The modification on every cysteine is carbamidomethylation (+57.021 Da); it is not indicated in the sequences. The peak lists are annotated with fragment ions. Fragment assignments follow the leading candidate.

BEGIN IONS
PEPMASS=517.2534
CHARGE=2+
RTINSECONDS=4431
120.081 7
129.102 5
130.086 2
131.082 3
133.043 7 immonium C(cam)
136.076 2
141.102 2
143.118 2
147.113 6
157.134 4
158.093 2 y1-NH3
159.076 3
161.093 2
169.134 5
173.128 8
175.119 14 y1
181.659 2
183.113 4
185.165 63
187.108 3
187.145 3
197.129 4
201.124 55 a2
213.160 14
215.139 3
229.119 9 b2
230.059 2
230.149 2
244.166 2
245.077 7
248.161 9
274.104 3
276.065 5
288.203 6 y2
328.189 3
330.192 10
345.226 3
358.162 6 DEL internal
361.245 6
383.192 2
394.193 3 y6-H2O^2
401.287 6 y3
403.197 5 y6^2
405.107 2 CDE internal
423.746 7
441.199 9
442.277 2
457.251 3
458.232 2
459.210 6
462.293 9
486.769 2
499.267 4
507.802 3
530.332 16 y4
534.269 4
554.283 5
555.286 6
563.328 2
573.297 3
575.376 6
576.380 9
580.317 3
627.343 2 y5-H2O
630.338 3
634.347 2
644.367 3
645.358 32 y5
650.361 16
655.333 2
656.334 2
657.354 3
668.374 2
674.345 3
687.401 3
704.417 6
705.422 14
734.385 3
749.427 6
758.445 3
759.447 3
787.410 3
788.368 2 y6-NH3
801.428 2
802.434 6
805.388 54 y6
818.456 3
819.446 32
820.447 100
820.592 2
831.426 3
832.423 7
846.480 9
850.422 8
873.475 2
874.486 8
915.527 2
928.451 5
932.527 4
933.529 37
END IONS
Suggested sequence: DLCDELIR
Probability correct: 99%
PTMs: only the fixed ones
Molecular formula: C42H72N12O16S
Calculated monoisotopic mass: 1032.4910 Da
Error: +1.2 ppm
Intensity explained: 27%
Bond coverage: 6 of 7
Probable co-eluting peptide: VLDELTLTK [z=2] - y1 (147.113) | b2 (213.160) | y2 (248.161) | b3 (328.189) | y3 (361.245) | y4 (462.293) | y5 (575.376) | y6 (704.417) | y7 (819.446) | y8 (932.527)

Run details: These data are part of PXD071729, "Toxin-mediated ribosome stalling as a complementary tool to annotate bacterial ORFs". The material is from Mycobacterium tuberculosis H37Rv. Protease used: trypsin. Instrument of acquisition: Orbitrap Eclipse.